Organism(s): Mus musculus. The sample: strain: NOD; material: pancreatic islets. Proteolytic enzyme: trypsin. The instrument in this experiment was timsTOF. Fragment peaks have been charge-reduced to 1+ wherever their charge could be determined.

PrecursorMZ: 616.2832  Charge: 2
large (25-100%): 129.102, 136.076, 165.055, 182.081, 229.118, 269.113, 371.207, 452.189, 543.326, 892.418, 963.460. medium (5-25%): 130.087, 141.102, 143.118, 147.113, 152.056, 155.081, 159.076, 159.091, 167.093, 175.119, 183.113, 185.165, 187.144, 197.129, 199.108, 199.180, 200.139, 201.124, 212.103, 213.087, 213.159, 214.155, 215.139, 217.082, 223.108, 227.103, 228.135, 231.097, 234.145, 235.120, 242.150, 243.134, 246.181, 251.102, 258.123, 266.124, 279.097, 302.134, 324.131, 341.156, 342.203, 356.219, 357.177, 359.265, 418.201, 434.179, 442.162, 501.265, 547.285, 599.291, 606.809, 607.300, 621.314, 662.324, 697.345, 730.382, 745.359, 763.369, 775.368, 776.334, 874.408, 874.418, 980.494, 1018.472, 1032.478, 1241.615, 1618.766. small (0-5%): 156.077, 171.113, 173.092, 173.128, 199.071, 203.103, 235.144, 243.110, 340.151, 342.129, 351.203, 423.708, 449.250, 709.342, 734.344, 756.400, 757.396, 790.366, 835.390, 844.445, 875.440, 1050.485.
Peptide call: ADHQPLTEASY (confidence 99%)
Modifications: none | Formula: C53H78N14O20 | Intensity explained: 37% | Bond coverage: 7 of 10 | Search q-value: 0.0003 | Observed mass: 1230.552 Da | Cleavage: one end was not made by the enzyme
Peak labels:
mz,ion
182.081,y1
269.113,y2
340.151,y3
324.131,b3
452.189,b4
662.324,b6
763.369,b7
892.418,b8
963.460,b9
1050.485,b10
251.102,y2-H2O
434.179,b4-H2O
745.359,b7-H2O
874.408,b8-H2O
1032.478,b10-H2O
159.076,a2
302.134,internal TEA
136.076,imm Y